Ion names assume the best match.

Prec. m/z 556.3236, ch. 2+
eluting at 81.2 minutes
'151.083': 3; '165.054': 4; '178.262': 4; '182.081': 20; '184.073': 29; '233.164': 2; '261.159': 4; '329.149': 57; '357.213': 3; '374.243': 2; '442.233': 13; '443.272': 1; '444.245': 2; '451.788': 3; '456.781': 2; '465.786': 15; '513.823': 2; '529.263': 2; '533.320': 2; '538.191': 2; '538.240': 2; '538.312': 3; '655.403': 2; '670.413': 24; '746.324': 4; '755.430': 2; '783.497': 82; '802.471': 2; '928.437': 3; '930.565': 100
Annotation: 182.081 y1; 233.164 LF-CO internal; 261.159 LF internal; 329.149 y2; 357.213 b3; 374.243 LLF internal; 442.233 y3; 444.245 b4; 456.781 b8-H2O^2; 465.786 b8^2; 670.413 b6; 755.430 y6; 783.497 b7; 930.565 b8
Shortlist:
  KLDSLLLFY | very likely, 95%
Mods: none; Precursor mass error: +0.1 ppm; Share of listed intensity explained: 83%; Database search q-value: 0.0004; Protein match: Terminal nucleotidyltransferase 5A (TENT5A, Q96IP4); Position in protein: 236-244; Taxon: Homo sapiens

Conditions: The sample was taken from Homo sapiens. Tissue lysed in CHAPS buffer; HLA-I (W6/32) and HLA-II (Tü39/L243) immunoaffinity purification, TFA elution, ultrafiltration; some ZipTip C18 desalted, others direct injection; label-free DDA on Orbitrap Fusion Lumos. Sample details: material: brain tumor tissue; clinical group: medulloblastoma; extract: HLA class I immunoprecipitation (W6/32). Prep note: protease digestion skipped. For these measurements the instrument was Orbitrap Fusion Lumos and fragmentation was done by CID.